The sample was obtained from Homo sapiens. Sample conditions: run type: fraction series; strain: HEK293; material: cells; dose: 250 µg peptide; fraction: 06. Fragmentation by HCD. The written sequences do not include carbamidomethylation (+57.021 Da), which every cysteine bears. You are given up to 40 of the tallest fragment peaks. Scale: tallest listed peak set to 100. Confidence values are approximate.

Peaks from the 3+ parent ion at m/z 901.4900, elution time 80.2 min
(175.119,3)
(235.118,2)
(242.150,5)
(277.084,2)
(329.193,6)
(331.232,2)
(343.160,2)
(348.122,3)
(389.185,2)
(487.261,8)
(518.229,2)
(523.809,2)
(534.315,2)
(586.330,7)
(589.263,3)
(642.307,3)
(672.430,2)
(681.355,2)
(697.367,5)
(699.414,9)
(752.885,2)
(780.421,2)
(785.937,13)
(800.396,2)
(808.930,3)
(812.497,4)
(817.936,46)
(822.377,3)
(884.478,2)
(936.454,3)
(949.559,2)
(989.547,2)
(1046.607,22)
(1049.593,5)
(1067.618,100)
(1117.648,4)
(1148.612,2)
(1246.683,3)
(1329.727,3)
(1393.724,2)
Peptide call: GTNVRAEVQKLQMEAPHIIVGTPGR via the M+1 peak
ID confidence: good, 90%
Next best: nothing close
Elemental formula: C116H197N37O35S | Measured neutral mass: 2701.448 Da (M+1 peak)
Fragment ions: 175.119: y1; 329.193: y3; 487.261: y5; 586.330: y6; 699.414: y7; 812.497: y8; 949.559: y9; 1046.607: y10; 523.809: y10++; 1117.648: y11; 1246.683: y12